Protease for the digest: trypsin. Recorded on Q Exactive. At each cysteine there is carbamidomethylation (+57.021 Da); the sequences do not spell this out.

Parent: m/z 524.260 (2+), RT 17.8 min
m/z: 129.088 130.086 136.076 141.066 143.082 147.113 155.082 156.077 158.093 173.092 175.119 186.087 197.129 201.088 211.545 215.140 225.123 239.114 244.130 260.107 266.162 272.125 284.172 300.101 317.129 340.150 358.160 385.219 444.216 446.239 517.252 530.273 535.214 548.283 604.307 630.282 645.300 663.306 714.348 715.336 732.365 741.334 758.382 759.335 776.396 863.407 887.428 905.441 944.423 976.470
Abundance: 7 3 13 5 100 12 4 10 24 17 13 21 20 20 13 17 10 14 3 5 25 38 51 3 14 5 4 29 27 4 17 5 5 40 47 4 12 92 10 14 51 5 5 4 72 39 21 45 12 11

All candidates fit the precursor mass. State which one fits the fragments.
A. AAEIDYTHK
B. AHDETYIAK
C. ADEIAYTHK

Final answer: A, AAEIDYTHK.

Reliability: 99%
Matched peaks: 130.086 [y(1)-NH3]; 136.076 [Y immonium]; 143.082 [b(2)]; 147.113 [y(1)]; 173.092 [internal-AE-CO]; 201.088 [internal-AE]; 239.114 [internal-TH]; 244.130 [a(3)]; 266.162 [y(2)-H2O]; 272.125 [b(3)]; 284.172 [y(2)]; 340.150 [internal-EID-H2O]; 358.160 [internal-EID]; 385.219 [y(3)]; 444.216 [y(7)-H2O²⁺]; 530.273 [y(4)-H2O]; 548.283 [y(4)]; 663.306 [b(6)]; 758.382 [y(6)-H2O]; 776.396 [y(6)]; 887.428 [y(7)-H2O]; 905.441 [y(7)]; 976.470 [y(8)]
Likely interfering peptide: NAMQSAAAER/2 at m/z 524.75, with 175.119 [y(1)]; 186.087 [b(2)]; 317.129 [b(3)]; 446.239 [y(4)]; 604.307 [y(6)]; 732.365 [y(7)]; 863.407 [y(8)]